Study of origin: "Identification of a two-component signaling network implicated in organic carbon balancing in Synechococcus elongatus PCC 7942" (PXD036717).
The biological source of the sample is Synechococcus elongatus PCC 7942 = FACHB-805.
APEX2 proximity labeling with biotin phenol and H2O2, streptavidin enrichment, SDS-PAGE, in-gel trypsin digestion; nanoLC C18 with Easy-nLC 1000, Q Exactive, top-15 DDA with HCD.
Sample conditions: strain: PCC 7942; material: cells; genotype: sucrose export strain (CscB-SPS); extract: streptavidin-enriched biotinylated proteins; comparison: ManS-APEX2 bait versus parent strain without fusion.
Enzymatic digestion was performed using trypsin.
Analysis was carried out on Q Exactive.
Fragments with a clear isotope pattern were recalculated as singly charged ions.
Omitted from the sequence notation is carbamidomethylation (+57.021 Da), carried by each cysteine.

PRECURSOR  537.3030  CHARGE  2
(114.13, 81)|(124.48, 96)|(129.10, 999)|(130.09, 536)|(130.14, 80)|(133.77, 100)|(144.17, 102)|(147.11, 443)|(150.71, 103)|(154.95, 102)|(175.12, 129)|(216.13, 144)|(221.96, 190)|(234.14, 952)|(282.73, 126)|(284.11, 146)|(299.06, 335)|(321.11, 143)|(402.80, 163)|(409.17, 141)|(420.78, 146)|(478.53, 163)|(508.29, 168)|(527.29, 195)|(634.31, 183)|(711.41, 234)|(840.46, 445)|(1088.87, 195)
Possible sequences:
* LRQEIAESK: 0.98
Calculated monoisotopic mass: 1072.5877 Da
Mass error: +3.5 ppm
Intensity explained: 58%
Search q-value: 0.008
Annotation: 129.10: y1-H2O, 130.09: y1-NH3, 147.11: y1, 216.13: y2-H2O, 234.14: y2, 527.29: b4, 711.41: b6, 840.46: b7